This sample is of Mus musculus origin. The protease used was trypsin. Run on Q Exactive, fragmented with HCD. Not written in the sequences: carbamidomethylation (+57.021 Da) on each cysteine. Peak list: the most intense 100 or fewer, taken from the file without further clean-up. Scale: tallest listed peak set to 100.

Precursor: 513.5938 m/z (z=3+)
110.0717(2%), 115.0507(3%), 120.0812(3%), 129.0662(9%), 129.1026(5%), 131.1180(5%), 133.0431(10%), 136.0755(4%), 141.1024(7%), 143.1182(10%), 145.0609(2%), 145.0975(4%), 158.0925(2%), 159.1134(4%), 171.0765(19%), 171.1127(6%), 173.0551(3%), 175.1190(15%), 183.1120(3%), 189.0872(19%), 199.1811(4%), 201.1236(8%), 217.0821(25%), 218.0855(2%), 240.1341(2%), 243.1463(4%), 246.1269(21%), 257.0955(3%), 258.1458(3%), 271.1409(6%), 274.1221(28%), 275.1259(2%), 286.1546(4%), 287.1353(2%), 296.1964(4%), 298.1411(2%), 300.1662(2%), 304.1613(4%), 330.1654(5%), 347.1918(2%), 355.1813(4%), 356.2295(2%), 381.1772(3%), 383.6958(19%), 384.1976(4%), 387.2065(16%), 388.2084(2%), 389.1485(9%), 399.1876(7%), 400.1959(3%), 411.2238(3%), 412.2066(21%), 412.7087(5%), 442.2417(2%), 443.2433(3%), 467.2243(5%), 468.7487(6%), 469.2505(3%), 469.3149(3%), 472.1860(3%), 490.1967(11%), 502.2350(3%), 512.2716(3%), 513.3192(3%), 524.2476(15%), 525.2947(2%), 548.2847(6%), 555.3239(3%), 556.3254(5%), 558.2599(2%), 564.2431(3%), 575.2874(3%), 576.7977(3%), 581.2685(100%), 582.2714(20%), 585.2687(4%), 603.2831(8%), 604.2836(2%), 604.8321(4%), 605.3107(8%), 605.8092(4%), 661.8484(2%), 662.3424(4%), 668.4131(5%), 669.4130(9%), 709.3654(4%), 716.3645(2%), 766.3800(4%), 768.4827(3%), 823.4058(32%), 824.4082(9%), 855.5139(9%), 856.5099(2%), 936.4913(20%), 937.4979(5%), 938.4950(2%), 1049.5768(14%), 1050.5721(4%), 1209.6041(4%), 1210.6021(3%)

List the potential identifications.
- TDICLLK(gg)GGYER | almost certain

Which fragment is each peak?
115.0507: int GG, 133.0431: imm. C(cam), 136.0755: imm. Y, 158.0925: y1-NH3, 175.1190: y1, 189.0872: a2, 217.0821: b2, 218.0855: b2+i, 246.1269: int IC-CO, 274.1221: int IC, 275.1259: int IC+i, 286.1546: y2-H2O, 287.1353: y2-NH3, 300.1662: int K(gg)G, 304.1613: y2, 330.1654: b3, 356.2295: int LK(gg), 387.2065: int ICL, 388.2084: int ICL+i, 389.1485: int DIC, 412.2066: y6^2, 412.7087: y6^2+i, 467.2243: y3, 468.7487: y7^2, 469.2505: y7^2+i, 469.3149: int LLK(gg), 472.1860: b4-H2O, 490.1967: b4, 502.2350: int DICL, 524.2476: y4, 525.2947: y8^2, 564.2431: y5-NH3, 575.2874: a5, 581.2685: y5, 582.2714: y5+i, 585.2687: b5-H2O, 603.2831: b5, 604.2836: b5+i, 605.3107: y9^2, 605.8092: y9^2+i, 661.8484: y10^2, 716.3645: b6, 823.4058: y6, 824.4082: y6+i, 936.4913: y7, 937.4979: y7+i, 938.4950: y7+2i, 1049.5768: y8, 1050.5721: y8+i, 1209.6041: y9, 1210.6021: y9+i
Further peaks fit a co-eluting peptide: GLSVLLSHAK (2+, m/z 512.81): 171.1127: b2, 258.1458: b3, 442.2417: y4, 555.3239: y5, 668.4131: y6